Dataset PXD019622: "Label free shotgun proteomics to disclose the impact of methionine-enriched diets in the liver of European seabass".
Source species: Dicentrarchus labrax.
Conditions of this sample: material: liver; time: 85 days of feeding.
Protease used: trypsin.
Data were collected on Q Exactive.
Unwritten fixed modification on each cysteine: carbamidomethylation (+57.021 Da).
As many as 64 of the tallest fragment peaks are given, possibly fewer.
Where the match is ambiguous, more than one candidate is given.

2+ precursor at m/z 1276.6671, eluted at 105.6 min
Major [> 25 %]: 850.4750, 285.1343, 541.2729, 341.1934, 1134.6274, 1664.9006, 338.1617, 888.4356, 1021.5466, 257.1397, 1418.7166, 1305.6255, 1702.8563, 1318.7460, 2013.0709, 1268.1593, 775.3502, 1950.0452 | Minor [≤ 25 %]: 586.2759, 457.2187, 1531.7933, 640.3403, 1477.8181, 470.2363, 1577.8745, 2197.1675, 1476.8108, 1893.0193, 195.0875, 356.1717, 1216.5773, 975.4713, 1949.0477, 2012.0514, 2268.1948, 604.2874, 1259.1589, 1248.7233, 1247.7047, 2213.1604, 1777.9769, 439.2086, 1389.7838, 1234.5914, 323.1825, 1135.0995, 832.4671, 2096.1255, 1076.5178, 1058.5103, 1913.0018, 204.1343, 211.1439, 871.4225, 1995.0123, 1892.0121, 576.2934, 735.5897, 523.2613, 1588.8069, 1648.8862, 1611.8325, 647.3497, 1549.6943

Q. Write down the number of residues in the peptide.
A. 25 residues long.

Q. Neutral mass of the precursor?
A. 2551.320 Da, which is the difference m/z − 1.00728 multiplied by 2.

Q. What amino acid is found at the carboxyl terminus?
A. Lysine, written K.

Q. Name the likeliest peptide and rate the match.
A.
1. HFATFGNLSTSAAILGNPLVAEHGK, probability 99%

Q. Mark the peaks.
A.
204.1343,y2
341.1934,y3
470.2363,y4
541.2729,y5
640.3403,y6
850.4750,y8
1021.5466,y10
1134.6274,y11
1247.7047,y12
1318.7460,y13
1389.7838,y14
1476.8108,y15
1577.8745,y16
1664.9006,y17
1777.9769,y18
1892.0121,y19
1949.0477,y20
2096.1255,y21
2197.1675,y22
2268.1948,y23
285.1343,b2
356.1717,b3
457.2187,b4
604.2874,b5
775.3502,b7
888.4356,b8
975.4713,b9
1076.5178,b10
1234.5914,b12
1305.6255,b13
1418.7166,b14
1531.7933,b15
1588.8069,b16
1702.8563,b17
1913.0018,b19
2012.0514,b20
323.1825,y3-H2O
523.2613,y5-H2O
832.4671,y8-H2O
338.1617,b3-H2O
439.2086,b4-H2O
586.2759,b5-H2O
1058.5103,b10-H2O
1216.5773,b12-H2O
1995.0123,b20-NH3
257.1397,a2
576.2934,a5
1268.1593,p-NH3++
195.0875,HG internal
211.1439,PL internal
647.3497,PLVAEH internal
1477.8181,y15 isotope
1893.0193,y19 isotope
1950.0452,y20 isotope
2013.0709,b20 isotope

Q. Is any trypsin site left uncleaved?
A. No.